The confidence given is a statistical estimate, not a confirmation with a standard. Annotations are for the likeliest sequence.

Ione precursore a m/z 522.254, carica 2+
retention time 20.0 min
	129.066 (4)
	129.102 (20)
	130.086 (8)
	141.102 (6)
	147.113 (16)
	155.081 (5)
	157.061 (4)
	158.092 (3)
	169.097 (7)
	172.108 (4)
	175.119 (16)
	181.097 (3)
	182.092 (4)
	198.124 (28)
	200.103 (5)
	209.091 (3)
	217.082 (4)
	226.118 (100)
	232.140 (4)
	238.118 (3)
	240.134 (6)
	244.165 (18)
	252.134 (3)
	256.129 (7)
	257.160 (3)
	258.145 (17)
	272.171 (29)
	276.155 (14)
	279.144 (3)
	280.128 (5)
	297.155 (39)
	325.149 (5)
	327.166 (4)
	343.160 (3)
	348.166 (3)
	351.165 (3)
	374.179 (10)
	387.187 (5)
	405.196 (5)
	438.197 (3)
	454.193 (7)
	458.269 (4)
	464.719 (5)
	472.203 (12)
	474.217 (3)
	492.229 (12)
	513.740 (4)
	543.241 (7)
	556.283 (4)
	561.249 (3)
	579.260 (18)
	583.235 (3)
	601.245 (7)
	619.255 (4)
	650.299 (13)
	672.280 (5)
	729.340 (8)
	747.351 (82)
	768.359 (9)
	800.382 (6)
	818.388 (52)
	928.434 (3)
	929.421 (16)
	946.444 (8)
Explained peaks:
- y1-H2O, 129.102
- y1-NH3, 130.086
- int. AP-CO, 141.102
- y1, 147.113
- int. AP, 169.097
- int. QA-CO, 172.108
- a2, 198.124
- int. QA, 200.103
- b2-NH3, 209.091
- int. SE, 217.082
- b2, 226.118
- int. PAS-H2O, 238.118
- int. APA, 240.134
- int. PAS, 256.129
- y2-H2O, 258.145
- y2, 276.155
- b3-H2O, 279.144
- b3-NH3, 280.128
- b3, 297.155
- int. APAS, 327.166
- int. PASS, 343.160
- y7^2+, 374.179
- y3-H2O, 387.187
- y3, 405.196
- y9-H2O^2+, 464.719
- int. PASSE, 472.203
- y4-H2O, 474.217
- y4, 492.229
- parent-NH3^2+, 513.740
- y5-H2O, 561.249
- y5, 579.260
- int. PASSEE, 601.245
- y6, 650.299
- y7-H2O, 729.340
- y7, 747.351
- y8-H2O, 800.382
- y8, 818.388
- y9-H2O, 928.434
- y9-NH3, 929.421
- y9, 946.444
Interpretation: PQAPASSEEK (prob. 0.99)
PTMs: none
Chemical formula: C43H70N12O18
Intensity explained: 79%
Bonds covered: 9 of 9
Source protein: Neuromodulin (GAP43, P17677)
Protein's organism: Homo sapiens
Measured neutral mass: 1042.493 Da
Residues the ladder does not order: none

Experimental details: Sample: Homo sapiens. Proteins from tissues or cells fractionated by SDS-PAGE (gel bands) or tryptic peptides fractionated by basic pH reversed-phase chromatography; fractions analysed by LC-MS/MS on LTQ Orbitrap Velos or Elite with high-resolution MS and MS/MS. Peptide fragmentation: HCD.